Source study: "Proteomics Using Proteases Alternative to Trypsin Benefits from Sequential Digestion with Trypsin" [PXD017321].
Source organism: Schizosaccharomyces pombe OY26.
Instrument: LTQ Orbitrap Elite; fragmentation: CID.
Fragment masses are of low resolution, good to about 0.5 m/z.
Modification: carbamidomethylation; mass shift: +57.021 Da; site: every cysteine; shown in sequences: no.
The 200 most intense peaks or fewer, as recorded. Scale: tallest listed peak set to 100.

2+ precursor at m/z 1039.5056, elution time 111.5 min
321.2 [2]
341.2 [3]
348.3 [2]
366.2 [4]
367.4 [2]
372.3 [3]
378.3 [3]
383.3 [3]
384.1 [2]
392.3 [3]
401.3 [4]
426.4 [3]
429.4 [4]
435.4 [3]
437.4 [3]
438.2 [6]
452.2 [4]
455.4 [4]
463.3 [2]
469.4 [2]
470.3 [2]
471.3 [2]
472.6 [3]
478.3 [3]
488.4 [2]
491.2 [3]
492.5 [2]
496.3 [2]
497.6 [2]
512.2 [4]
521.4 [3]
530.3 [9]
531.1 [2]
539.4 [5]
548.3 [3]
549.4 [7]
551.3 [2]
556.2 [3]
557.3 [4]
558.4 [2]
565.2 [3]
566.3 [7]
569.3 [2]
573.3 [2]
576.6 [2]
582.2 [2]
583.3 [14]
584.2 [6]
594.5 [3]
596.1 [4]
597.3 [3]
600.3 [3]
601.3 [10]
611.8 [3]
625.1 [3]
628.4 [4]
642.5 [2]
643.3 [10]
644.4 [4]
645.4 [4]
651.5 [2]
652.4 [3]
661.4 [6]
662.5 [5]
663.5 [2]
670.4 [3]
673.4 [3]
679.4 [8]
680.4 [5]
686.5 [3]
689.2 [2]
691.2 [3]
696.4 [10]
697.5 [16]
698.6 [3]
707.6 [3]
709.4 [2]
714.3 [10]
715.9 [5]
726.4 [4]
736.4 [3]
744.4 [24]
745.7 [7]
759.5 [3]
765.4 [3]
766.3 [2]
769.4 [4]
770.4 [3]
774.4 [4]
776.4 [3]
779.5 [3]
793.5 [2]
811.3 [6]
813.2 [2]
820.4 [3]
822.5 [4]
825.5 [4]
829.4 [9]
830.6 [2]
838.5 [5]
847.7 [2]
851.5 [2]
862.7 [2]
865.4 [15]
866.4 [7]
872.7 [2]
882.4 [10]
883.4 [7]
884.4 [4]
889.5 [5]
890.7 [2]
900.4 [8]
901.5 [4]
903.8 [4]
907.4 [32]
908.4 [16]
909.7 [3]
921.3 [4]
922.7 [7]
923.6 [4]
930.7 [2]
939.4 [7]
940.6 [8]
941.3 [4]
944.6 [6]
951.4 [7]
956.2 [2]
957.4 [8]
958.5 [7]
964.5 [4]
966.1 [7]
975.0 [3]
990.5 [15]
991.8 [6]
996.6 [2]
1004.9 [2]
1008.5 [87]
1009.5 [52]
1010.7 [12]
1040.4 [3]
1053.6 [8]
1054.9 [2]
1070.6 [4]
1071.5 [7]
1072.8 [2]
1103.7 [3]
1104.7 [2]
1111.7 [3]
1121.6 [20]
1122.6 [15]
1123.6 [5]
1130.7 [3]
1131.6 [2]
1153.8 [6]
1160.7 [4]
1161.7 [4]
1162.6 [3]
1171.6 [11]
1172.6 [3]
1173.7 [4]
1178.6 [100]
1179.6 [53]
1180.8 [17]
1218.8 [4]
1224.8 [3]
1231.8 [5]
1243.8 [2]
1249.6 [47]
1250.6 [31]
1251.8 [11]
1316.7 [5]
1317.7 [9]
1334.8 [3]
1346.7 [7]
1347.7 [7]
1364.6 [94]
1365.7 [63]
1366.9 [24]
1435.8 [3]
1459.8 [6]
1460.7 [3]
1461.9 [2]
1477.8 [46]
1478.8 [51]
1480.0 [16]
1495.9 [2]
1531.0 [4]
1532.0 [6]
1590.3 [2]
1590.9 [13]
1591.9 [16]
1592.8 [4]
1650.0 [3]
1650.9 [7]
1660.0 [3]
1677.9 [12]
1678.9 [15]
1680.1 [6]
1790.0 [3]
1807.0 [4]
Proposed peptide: NSAQSLIDAGITYTLTGHSE, probability 99%
Precursor mass error: +0.1 ppm
Share of listed intensity explained: 61%
Bonds covered: 12 of 19
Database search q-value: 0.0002
Protein match: Triosephosphate isomerase (tpi1, P07669)
Measured neutral mass: 2076.997 Da
Interpreted peaks: 401.3 b4 | 471.3 b5-NH3 | 512.2 y5-H2O | 530.3 y5 | 531.1 y5+i | 573.3 a6 | 583.3 b6-H2O | 601.3 b6 | 643.3 y6 | 644.4 y6+i | 696.4 b7-H2O | 697.5 b7-NH3 | 698.6 b7-NH3+i | 714.3 b7 | 726.4 y7-H2O | 744.4 y7 | 829.4 b8 | 830.6 b8+i | 882.4 b9-H2O | 900.4 b9 | 901.5 b9+i | 907.4 y8 | 908.4 y8+i | 957.4 b10 | 990.5 y9-H2O | 1008.5 y9 | 1009.5 y9+i | 1053.6 b11-NH3 | 1070.6 b11 | 1121.6 y10 | 1122.6 y10+i | 1171.6 b12 | 1172.6 b12+i | 1178.6 y11 | 1179.6 y11+i | 1249.6 y12 | 1250.6 y12+i | 1316.7 b13-H2O | 1317.7 b13-NH3 | 1364.6 y13 | 1365.7 y13+i | 1477.8 y14 | 1478.8 y14+i | 1590.9 y15 | 1591.9 y15+i | 1677.9 y16 | 1678.9 a17